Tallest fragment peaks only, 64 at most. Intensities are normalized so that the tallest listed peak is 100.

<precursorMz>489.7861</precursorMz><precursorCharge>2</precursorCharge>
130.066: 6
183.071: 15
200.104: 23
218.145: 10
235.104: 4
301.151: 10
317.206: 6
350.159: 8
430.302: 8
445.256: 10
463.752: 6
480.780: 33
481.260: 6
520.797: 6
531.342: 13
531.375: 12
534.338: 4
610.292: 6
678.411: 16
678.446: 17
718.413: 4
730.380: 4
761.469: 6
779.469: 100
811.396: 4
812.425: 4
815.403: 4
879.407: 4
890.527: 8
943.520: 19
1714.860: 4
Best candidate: AQTFTLVAK, 0.99
Mods: none
Protein: Thiol peroxidase (tpx, P0A864)
Precursor neutral mass: 977.558 Da
Ions assigned: [(200.104, "b2"), (301.151, "b3"), (430.302, "y4"), (445.256, "y8-H2O(2+)"), (480.780, "precursor-H2O(2+)"), (531.342, "y5"), (678.411, "y6"), (761.469, "y7-H2O"), (779.469, "y7")]

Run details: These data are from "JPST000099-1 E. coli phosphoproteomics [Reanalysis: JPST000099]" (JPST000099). The sample originates from Escherichia coli. Experimental condition: extract: phosphopeptide enrichment. Cleavage enzyme: trypsin. MS used: TripleTOF 5600.